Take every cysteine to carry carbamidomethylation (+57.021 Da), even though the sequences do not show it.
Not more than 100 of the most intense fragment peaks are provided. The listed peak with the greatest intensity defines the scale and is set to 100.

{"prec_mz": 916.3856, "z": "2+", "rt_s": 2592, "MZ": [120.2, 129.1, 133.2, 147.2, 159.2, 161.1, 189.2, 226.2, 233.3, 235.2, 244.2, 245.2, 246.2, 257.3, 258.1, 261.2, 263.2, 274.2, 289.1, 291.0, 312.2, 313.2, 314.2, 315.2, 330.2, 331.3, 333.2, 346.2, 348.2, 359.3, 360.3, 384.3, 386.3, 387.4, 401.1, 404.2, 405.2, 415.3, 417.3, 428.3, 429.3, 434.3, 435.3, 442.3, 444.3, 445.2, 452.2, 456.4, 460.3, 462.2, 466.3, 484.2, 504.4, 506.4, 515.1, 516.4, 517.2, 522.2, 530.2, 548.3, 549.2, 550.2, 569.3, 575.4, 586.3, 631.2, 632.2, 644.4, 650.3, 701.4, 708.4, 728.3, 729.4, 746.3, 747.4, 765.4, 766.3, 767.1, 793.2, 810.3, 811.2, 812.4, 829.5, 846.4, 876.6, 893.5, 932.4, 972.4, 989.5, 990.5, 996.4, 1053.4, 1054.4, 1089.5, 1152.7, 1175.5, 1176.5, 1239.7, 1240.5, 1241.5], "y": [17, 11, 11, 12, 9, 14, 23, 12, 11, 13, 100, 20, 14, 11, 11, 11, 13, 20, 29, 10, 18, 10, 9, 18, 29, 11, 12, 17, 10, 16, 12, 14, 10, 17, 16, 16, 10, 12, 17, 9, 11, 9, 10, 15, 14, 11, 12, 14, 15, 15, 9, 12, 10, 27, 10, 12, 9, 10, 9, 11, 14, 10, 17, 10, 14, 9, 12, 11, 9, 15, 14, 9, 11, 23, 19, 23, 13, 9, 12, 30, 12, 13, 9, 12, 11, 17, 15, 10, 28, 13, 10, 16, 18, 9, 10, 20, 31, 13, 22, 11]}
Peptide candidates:
1) GMGSFLSVCQGSDM(ox)DPK (prob. 0.99)
Modified residues: oxidation on M14
Formula: C74H118N20O28S3
Precursor mass error: -1.1 ppm
Matched intensity: 26%
Annotation:
ion	m/z
immonium F	120.2
y1	147.2
a2	161.1
b2	189.2
y2	244.2
b3	246.2
b4-H2O	315.2
b4	333.2
y3	359.3
b5-H2O	462.2
y4	506.4
b6-H2O	575.4
y6	708.4
y7	765.4
y7 isotope	766.3
y8	893.5
y9	1053.4
y10	1152.7
y11	1239.7

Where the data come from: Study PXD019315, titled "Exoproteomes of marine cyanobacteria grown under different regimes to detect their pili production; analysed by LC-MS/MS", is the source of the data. The sample comes from Synechococcus sp. Sample conditions: strain: WH7803; genotype: wild type; medium: ASW medium. Protein digestion was performed with trypsin. Fragmentation: HCD; instrument: Orbitrap Fusion. Fragment tolerance: 0.5 m/z.